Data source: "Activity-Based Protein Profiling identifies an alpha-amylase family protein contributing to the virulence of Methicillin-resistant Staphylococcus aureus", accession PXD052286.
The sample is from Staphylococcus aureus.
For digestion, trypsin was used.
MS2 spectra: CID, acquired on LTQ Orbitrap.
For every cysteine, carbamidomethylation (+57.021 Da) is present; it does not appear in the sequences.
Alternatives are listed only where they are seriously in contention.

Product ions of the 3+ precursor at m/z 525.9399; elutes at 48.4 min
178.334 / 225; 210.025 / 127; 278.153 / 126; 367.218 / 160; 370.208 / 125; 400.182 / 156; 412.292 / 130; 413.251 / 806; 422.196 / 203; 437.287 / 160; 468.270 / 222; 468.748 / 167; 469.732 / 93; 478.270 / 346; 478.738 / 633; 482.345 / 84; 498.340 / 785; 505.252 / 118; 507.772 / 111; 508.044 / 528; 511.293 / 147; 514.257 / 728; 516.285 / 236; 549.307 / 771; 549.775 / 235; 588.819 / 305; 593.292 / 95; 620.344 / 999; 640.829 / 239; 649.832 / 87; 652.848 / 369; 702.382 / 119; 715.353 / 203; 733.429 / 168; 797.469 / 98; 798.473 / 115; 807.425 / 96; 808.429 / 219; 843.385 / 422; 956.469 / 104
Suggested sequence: GDVQGSVEALAASLMK (99%)
Molecular formula: C66H114N18O24S
Explained intensity: 37%
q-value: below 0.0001
Species: Staphylococcus aureus
Order not fixed by the main ion series: G1-D2, G5-A9, S13-L14, M15-K16
Assignments:
178.334 / 225 ?; 210.025 / 127 ?; 278.153 / 126 y_2; 367.218 / 160 y_7++; 370.208 / 125 ?; 400.182 / 156 b_4; 412.292 / 130 ?; 413.251 / 806 ?; 422.196 / 203 ?; 437.287 / 160 ?; 468.270 / 222 ?; 468.748 / 167 ?; 469.732 / 93 ?; 478.270 / 346 y_4; 478.738 / 633 ?; 482.345 / 84 ?; 498.340 / 785 ?; 505.252 / 118 ?; 507.772 / 111 ?; 508.044 / 528 ?; 511.293 / 147 ?; 514.257 / 728 ?; 516.285 / 236 ?; 549.307 / 771 y_5; 549.775 / 235 ?; 588.819 / 305 y_12++; 593.292 / 95 ?; 620.344 / 999 y_6; 640.829 / 239 ?; 649.832 / 87 ?; 652.848 / 369 y_13++; 702.382 / 119 y_14++; 715.353 / 203 ?; 733.429 / 168 y_7; 797.469 / 98 ?; 798.473 / 115 ?; 807.425 / 96 ?; 808.429 / 219 ?; 843.385 / 422 b_9; 956.469 / 104 b_10